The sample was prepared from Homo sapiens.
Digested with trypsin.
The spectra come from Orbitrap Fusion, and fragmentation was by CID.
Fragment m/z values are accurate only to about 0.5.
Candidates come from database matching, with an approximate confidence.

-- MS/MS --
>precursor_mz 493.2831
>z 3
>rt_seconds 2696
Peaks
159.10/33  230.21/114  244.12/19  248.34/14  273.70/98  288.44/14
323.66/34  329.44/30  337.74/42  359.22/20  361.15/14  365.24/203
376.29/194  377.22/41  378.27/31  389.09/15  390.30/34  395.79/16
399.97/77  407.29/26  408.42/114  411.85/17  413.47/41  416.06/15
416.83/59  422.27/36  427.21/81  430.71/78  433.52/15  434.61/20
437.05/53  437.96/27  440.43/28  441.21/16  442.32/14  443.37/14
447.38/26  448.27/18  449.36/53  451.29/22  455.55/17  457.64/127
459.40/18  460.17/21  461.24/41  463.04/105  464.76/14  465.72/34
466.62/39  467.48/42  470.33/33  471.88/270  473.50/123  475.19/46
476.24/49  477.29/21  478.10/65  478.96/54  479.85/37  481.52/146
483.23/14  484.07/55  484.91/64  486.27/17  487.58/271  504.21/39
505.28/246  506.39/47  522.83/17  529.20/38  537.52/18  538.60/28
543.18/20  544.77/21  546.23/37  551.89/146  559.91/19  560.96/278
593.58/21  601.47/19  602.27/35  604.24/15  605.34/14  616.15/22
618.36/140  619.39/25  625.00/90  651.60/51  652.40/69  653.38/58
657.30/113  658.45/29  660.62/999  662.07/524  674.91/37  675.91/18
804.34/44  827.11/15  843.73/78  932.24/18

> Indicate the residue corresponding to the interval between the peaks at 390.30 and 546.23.
Observed 155.93, residue mass 156.10, matched to arginine (R).

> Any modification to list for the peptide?
Yes. Modification list: a TMT 6/10/11-plex tag on the N-terminus, carbamidomethylation on C1 and a TMT 6/10/11-plex tag on K7.

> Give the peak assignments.
- 376.29: y1
- 505.28: y2
- 618.36: y3
- 804.34: y4
- 544.77: y6++
- 390.30: b1
- 546.23: b2
- 273.70: b2++
- 430.71: b4++
- 551.89: b6++
- 657.30: b3-NH3
- 159.10: imm. W
- 377.22: y1 isotope
- 506.39: y2 isotope
- 619.39: y3 isotope
- 658.45: b3-NH3 isotope

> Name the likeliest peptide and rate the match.
(tmt)-C(cam)RQWLEK(tmt)
Est. probability: 99%

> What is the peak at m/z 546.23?
The identity of the m/z 546.23 peak is b2: the first 2 residues (CR), charge 1+.

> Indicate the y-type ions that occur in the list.
y1, y2, y3, y4 and y6.

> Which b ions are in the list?
b1, b2, b4 and b6.